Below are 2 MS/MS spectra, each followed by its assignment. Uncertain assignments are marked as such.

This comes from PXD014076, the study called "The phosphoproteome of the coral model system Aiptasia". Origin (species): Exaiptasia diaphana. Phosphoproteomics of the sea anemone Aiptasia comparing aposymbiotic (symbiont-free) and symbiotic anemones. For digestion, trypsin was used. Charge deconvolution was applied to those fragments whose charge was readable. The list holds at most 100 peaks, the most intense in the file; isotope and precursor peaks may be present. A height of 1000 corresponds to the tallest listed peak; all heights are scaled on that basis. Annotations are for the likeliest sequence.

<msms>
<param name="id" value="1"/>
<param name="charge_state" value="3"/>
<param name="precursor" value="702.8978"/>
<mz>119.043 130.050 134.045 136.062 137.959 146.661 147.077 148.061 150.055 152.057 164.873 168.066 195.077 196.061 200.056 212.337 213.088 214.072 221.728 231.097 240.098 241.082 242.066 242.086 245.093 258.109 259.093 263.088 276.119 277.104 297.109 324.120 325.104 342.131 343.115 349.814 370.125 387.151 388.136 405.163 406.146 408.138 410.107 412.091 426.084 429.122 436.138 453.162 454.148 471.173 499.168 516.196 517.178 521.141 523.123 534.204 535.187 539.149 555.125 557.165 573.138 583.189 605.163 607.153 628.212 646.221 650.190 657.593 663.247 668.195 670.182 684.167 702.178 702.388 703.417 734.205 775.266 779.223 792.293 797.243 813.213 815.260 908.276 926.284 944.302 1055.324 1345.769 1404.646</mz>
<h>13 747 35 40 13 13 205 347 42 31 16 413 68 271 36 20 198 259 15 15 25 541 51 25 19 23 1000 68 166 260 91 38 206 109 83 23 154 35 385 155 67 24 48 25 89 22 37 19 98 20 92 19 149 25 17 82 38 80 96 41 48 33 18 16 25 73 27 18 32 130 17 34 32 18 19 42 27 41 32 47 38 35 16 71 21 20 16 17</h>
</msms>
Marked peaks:
259.093 b2
388.136 b3
517.178 b4
646.221 b5
775.266 b6
241.082 b2-H2O
370.125 b3-H2O
499.168 b4-H2O
628.212 b5-H2O
231.097 a2
242.086 b2-H2O isotope
Proposed peptide: EEEEEEEEDDEET[Phospho]EEK (0.40)
Precursor neutral mass: 2105.672 Da

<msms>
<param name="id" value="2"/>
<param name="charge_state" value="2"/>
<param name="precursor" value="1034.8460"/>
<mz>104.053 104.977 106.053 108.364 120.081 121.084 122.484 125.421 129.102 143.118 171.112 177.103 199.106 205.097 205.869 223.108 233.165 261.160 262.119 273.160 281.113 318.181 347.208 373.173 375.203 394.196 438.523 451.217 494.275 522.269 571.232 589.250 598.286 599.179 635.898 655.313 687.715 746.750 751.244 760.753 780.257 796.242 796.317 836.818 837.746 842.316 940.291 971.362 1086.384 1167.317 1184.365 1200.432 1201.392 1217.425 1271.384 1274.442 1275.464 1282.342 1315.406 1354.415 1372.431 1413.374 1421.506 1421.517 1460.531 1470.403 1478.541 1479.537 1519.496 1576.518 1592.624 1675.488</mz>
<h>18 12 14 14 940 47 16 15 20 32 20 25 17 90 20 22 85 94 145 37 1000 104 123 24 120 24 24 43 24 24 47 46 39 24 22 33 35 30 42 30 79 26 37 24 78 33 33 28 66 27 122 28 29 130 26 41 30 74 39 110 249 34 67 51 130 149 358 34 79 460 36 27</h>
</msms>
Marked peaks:
281.113 y2
394.196 y3
451.217 y4
598.286 y5
655.313 y6
373.173 b3
589.250 b5
1167.317 b9
1282.342 b10
1413.374 b11
1470.403 b12
837.746 b14++
571.232 b5-H2O
940.291 b8-H3PO4
1184.365 b10-H3PO4
1315.406 b11-H3PO4
1372.431 b12-H3PO4
1519.496 b13-H3PO4
1576.518 b14-H3PO4
143.118 internal GL-CO
171.112 internal GL
177.103 internal GF-CO
205.097 internal GF
233.165 internal LF-CO
261.160 internal LF
262.119 internal GFG
318.181 internal FGL
375.203 internal GFGL
104.053 Imm-M
120.081 Imm-F
121.084 Imm-F isotope
Proposed peptide: KEDSES[Phospho]S[Phospho]DEDMGFGLFD at M+1 (0.75); KEDS[Phospho]ESS[Phospho]DEDMGFGLFD at M+1 (0.10); KEDS[Phospho]ES[Phospho]SDEDMGFGLFD at M+1 (0.10)
The fragments leave the site open.
Source protein: Large ribosomal subunit protein P2 (A0A913Y944)
Organism: Exaiptasia diaphana
Precursor neutral mass: 2067.677 Da (M+1 peak)